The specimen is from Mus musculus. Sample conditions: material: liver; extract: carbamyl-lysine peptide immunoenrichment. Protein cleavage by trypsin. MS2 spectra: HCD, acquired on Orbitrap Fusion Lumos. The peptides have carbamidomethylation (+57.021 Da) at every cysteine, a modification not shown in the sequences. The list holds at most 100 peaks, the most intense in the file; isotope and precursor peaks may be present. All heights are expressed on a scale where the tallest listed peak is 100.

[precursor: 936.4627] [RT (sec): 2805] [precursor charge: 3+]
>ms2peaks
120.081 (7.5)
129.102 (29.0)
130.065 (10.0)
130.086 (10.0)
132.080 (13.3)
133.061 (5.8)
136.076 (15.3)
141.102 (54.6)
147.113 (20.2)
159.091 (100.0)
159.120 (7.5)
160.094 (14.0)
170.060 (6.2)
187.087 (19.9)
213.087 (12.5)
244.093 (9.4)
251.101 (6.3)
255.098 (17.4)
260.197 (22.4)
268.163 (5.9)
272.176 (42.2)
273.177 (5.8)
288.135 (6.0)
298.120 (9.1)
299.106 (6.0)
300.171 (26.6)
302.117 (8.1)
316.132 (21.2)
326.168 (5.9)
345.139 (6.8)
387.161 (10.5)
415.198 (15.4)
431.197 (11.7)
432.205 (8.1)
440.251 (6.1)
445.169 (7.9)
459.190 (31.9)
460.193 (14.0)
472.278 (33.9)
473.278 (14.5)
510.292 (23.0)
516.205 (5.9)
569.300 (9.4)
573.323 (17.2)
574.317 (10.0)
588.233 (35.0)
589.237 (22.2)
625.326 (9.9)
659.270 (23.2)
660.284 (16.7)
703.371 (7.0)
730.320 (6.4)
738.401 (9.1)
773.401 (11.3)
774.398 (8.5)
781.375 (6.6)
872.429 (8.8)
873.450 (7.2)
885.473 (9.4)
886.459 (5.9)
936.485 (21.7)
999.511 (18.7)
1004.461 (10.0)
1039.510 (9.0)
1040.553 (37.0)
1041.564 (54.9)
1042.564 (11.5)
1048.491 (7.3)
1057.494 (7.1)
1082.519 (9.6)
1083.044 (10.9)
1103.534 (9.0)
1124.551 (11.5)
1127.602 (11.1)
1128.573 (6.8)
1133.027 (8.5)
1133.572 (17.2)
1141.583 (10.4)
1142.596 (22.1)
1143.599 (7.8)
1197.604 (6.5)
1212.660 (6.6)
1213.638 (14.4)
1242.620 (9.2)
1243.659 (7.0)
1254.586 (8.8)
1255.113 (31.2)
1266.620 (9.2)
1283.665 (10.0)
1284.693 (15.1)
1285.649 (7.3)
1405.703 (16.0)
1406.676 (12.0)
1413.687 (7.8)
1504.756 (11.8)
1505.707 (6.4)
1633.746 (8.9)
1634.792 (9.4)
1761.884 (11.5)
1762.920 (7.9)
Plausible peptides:
- LWDQTSSEVKEVYDKNFLDSYIK (99%)
Molecular formula: C128H191N29O42; Calculated monoisotopic mass: 2806.3701 Da; Error: -1.4 ppm; Bonds covered: 15 of 22; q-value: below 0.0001; From protein: Retinol dehydrogenase 7 (Rdh7, O88451); Residues: 225-247; Protein's organism: Mus musculus; Residues whose order the peaks leave open: L1-W2, Q4-T5, S6-V9, K10-E11, S20-Y21
Assignments:
- y1, 147.11
- y2, 260.20
- y4, 510.29
- y5, 625.33
- y6, 738.40
- y7, 885.47
- y8, 999.51
- y9, 1127.60
- y10, 1242.62
- y11, 1405.70
- y12, 1504.76
- y14, 1761.88
- y18++, 1082.52
- y21++, 1254.59
- b2, 300.17
- b3, 415.20
- y1-H2O, 129.10
- y1-NH3, 130.09
- y19-NH3++, 1124.55
- b18-H2O++, 1083.04
- a2, 272.18
- int DQT, 345.14
- imm F, 120.08
- imm Y, 136.08
- imm W, 159.09
- imm W isotope, 160.09
- a2 isotope, 273.18